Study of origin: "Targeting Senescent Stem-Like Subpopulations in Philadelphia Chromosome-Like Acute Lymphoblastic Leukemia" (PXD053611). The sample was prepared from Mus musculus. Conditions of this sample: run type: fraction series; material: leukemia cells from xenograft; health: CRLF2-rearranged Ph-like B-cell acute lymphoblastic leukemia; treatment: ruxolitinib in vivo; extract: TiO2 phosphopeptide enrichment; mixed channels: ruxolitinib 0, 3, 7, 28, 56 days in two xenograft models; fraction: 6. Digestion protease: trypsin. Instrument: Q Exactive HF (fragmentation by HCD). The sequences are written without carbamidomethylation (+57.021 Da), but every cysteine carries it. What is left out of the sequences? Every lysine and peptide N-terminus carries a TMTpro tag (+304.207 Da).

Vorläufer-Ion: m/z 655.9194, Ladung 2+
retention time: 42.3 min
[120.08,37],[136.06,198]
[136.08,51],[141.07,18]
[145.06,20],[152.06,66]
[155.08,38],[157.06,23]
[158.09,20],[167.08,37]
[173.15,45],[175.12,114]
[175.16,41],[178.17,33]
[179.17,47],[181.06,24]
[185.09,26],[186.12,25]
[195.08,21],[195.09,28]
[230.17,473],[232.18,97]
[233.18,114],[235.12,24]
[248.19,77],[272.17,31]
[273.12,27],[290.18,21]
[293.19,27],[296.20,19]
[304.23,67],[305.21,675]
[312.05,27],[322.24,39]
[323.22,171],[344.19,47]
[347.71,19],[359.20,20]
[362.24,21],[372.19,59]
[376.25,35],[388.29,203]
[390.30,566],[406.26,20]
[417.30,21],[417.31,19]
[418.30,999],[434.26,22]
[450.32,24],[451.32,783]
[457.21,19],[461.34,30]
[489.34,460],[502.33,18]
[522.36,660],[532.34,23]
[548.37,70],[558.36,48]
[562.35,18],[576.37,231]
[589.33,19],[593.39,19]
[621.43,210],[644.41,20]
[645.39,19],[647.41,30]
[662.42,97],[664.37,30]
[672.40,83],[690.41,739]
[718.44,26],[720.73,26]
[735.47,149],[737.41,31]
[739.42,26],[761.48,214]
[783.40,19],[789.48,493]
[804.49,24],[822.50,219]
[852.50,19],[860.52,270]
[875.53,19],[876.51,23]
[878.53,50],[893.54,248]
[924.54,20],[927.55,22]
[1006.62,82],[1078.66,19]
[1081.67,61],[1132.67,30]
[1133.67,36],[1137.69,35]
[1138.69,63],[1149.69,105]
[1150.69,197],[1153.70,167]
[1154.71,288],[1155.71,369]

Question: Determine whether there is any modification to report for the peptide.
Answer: None to report.

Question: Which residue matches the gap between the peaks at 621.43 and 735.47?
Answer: Gap 114.04: asparagine (N), residue mass 114.04.

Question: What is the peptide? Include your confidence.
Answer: LASNVAK
Reliability: near certain
Other candidates: none

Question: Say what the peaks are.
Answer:
y1	451.32
y2	522.36
y3	621.43
y4	735.47
y5	822.50
y6	893.54
b1	418.30
b2	489.34
b3	576.37
b4	690.41
b5	789.48
b6	860.52
y4-NH3	718.44
y5-H2O	804.49
y6-H2O	875.53
y6-NH3	876.51
b3-H2O	558.36
b4-H2O	672.40
a1	390.30
a2	461.34
a3	548.37
a4	662.42
a5	761.48
prec-NH3 2+	647.41
internal-ASN	273.12
internal-ASNV	372.19
intact tag	305.21

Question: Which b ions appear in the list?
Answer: b1, b2, b3, b4, b5 and b6.